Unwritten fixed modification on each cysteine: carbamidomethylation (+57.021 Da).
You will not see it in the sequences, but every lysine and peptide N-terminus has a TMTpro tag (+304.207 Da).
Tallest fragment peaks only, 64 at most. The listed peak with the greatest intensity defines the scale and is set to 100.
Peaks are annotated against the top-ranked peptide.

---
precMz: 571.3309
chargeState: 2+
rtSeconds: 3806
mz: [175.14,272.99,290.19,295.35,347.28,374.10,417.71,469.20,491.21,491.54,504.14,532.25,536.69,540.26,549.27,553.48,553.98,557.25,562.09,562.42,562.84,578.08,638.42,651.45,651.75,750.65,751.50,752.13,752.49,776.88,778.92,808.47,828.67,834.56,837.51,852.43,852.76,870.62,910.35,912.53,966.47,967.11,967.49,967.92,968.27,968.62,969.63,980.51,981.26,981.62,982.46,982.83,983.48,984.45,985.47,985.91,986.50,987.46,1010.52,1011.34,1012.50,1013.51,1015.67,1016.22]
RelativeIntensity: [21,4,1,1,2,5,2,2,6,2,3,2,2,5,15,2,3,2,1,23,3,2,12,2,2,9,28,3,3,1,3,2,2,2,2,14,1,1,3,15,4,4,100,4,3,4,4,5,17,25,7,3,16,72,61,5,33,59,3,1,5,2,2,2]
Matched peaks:
175.14  y1
374.10  y3-NH3
491.21  b2
562.42  p-H2O 2+
638.42  b3
750.65  y6
751.50  b4
834.56  b5-H2O
852.43  b5
967.49  b6
Possible identities:
* SVFLTDR | 99%
Mods: only the fixed ones
Molecular formula: C45[13C]7H85N11[15N]2O15
Matched intensity: 33%
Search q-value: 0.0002
Species: Streptomyces formicae
Measured neutral mass: 1140.647 Da
Residues whose order the peaks leave open: none

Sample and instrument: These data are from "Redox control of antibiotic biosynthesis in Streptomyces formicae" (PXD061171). Organism(s): Streptomyces formicae. Experimental condition: material: whole-cell biomass; medium: SFM agar; time: 5 days growth. Digest: trypsin. Tandem mass spectra were obtained on Orbitrap Eclipse by means of CID fragmentation. Fragment tolerance: 0.5 m/z.